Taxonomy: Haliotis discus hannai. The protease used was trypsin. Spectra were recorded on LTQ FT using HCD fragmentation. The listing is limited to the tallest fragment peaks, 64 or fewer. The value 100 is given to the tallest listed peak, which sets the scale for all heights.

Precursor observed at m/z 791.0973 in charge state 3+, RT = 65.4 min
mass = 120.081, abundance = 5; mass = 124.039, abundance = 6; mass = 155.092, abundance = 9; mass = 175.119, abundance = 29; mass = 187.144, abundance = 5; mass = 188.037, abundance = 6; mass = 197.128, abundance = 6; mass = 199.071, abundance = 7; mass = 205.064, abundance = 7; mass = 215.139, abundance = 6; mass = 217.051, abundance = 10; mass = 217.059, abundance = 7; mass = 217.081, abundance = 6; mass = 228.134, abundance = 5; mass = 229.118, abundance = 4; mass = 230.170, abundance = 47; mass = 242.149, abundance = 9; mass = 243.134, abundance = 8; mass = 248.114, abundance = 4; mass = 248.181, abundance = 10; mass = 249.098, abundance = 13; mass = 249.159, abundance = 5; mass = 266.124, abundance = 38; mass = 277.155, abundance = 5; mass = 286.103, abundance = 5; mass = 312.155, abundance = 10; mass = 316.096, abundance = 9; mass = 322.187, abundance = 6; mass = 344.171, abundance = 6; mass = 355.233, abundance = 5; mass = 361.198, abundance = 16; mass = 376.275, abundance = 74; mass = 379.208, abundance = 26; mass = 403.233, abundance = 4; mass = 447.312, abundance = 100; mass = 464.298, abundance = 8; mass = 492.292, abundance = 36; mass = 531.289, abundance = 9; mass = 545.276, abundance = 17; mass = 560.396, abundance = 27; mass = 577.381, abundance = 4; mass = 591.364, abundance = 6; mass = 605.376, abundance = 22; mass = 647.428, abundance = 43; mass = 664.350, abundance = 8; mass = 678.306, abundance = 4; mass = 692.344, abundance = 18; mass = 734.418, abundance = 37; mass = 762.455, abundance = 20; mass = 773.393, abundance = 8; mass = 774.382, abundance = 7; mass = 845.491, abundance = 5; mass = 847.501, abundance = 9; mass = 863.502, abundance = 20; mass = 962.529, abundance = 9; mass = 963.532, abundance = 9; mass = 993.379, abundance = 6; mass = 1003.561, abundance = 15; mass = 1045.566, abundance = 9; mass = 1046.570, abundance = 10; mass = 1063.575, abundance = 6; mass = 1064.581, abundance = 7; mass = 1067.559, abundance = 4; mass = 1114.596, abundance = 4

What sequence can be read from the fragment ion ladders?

Since the precursor at m/z 791.0973 has charge 3+, its neutral mass is 2370.270 Da.

y fragments, read from the C-terminus, starting with one water and one proton (19.018):
y1 376.275: +357.257 = K(+229.16)
y2 447.312: +71.037 = A
y3 560.396: +113.084 = L/I
y4 647.428: +87.032 = S
y5 762.455: +115.027 = D
y6 863.502: +101.047 = T
y8 1067.559: +204.057 = a gap (could be G + M(+15.99), in either order)
From the last y ion to the whole peptide (MH+): 1303.72 = a stretch that the mass alone does not identify

b series, read from the N-terminus, beginning at a proton (1.007):
b2 266.124: +265.117 = a gap (could be H + Q, in either order)
b3 379.208: +113.084 = L/I
b4 492.292: +113.084 = L/I
b5 605.376: +113.084 = L/I
b6 734.418: +129.042 = E
b7 847.501: +113.083 = L/I
b8 962.529: +115.028 = D
b9 1063.575: +101.046 = T

From b 1063.575, y 1067.559 and the neutral mass: 241.15 = a gap (could be L/I + Q, in either order)

So far the sequence reads [265.117]LLLELDT[241.15][204.057]TDSLAK[TMT6plex], with masses in place of the unread parts. Each L may be isoleucine.

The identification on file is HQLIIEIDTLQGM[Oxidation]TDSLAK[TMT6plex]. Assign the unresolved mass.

HQ accounts for the 265.117 gap (calc. 265.117).
LQ accounts for the 241.15 gap (calc. 241.143).
GM[Oxidation] accounts for the 204.057 gap (calc. 204.057).
The peptide's calculated mass is 2370.267 Da.

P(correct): 0.99
Fragment assignments:
| m/z | ion |
|---|---|
| 187.144 | int. TL-CO |
| 197.128 | int. TL-H2O |
| 199.071 | int. DT-H2O |
| 205.064 | int. GM[Oxidation] |
| 215.139 | int. TL |
| 217.081 | int. DT |
| 229.118 | int. ID |
| 230.170 | tag ion |
| 242.149 | int. QL |
| 243.134 | int. IE |
| 248.114 | b2-H2O |
| 249.098 | b2-NH3 |
| 266.124 | b2 |
| 355.233 | int. QLI |
| 361.198 | b3-H2O |
| 376.275 | y1 |
| 379.208 | b3 |
| 447.312 | y2 |
| 464.298 | a4 |
| 492.292 | b4 |
| 560.396 | y3 |
| 577.381 | a5 |
| 605.376 | b5 |
| 647.428 | y4 |
| 734.418 | b6 |
| 762.455 | y5 |
| 845.491 | y6-H2O |
| 847.501 | b7 |
| 863.502 | y6 |
| 962.529 | b8 |
| 963.532 | b8 isotope |
| 1003.561 | y8-CH4SO |
| 1045.566 | b9-H2O |
| 1046.570 | b9-H2O isotope |
| 1063.575 | b9 |
| 1064.581 | b9 isotope |
| 1067.559 | y8 |